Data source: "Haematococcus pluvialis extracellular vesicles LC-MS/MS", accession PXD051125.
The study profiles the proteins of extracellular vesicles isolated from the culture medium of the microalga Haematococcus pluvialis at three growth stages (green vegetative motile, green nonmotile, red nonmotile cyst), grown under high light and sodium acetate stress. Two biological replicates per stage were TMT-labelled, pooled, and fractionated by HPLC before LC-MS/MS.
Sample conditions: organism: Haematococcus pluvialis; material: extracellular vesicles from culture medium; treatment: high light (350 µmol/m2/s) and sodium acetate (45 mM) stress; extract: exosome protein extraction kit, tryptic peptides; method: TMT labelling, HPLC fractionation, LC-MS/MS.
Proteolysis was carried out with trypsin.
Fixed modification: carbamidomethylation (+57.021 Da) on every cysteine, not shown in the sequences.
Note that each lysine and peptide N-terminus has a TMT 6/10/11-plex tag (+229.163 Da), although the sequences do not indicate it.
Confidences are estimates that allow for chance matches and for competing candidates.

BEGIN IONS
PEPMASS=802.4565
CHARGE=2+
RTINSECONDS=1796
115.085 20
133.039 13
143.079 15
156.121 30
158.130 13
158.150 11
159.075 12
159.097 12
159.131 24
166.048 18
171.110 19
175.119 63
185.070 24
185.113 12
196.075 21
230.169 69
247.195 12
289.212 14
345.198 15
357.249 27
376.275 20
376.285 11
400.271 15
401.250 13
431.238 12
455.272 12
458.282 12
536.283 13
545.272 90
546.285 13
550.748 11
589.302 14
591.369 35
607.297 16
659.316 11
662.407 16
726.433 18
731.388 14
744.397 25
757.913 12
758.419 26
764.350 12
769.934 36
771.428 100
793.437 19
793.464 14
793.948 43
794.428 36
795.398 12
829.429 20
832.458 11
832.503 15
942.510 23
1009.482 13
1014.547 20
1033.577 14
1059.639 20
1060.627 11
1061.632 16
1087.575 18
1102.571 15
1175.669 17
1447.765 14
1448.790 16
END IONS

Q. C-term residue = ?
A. Lysine, written K.

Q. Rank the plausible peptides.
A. AEDGGLGLASQK (near certain)

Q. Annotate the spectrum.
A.
mz,ion
545.272,b3
230.169,cleaved tag
793.948,precursor-NH3++
591.369,y3
942.510,b8
1059.639,y9
376.275,y1
829.429,b7
662.407,y4
832.503,y6
793.464,precursor-H2O++
659.316,b5

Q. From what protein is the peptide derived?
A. Uncharacterized protein (HaLaN_12744, A0A699ZAT7, Haematococcus lacustris), residues 121 to 132 (shared; other genes: 1).

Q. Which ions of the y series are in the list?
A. y1, y3, y4, y6 and y9.